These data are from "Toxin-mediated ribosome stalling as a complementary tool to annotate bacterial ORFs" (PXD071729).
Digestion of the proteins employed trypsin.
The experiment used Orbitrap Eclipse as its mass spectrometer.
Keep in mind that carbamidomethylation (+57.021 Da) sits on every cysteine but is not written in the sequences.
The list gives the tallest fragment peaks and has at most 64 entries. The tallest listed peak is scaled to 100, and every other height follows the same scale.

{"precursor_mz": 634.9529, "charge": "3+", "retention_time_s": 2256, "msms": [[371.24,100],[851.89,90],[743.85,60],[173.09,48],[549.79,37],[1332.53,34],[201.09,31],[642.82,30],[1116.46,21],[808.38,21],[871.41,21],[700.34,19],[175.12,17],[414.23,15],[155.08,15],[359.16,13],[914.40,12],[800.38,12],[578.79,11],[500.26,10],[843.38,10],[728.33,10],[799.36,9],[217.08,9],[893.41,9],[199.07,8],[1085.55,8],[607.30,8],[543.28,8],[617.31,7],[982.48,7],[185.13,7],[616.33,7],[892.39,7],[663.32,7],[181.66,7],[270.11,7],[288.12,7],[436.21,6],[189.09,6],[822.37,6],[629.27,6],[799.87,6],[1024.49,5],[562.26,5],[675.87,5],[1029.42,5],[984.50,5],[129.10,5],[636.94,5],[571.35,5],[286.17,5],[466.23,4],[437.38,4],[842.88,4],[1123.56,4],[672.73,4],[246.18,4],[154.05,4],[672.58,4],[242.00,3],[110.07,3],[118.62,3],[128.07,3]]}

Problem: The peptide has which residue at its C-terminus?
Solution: Arginine (R).

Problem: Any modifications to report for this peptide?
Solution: No.

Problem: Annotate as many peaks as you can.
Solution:
173.09 → a2
175.12 → y1
189.09 → internal-ES-CO
199.07 → internal-ES-H2O
201.09 → b2
217.08 → internal-ES
270.11 → b3-H2O
288.12 → b3
371.24 → y3
414.23 → y7²⁺
500.26 → y9²⁺
549.79 → y10²⁺
607.30 → y11²⁺
629.27 → parent-NH3³⁺
642.82 → y12²⁺
700.34 → y13²⁺
743.85 → y14²⁺
799.36 → y15-H2O²⁺
808.38 → y15²⁺
842.88 → y16-H2O²⁺
843.38 → y16-NH3²⁺
851.89 → y16²⁺
982.48 → y9-NH3

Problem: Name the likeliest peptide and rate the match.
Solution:
1. AESESDADVGDRANDPVR (prob. 99%)
Probable second peptide in the scan: LATIAHQCEVK, 2+, precursor 635.33. Ions: b2 185.13, y2 246.18, y5 663.32, y6 800.38, y7 871.41, y8 984.50, b9 1024.49, y9 1085.55, b10 1123.56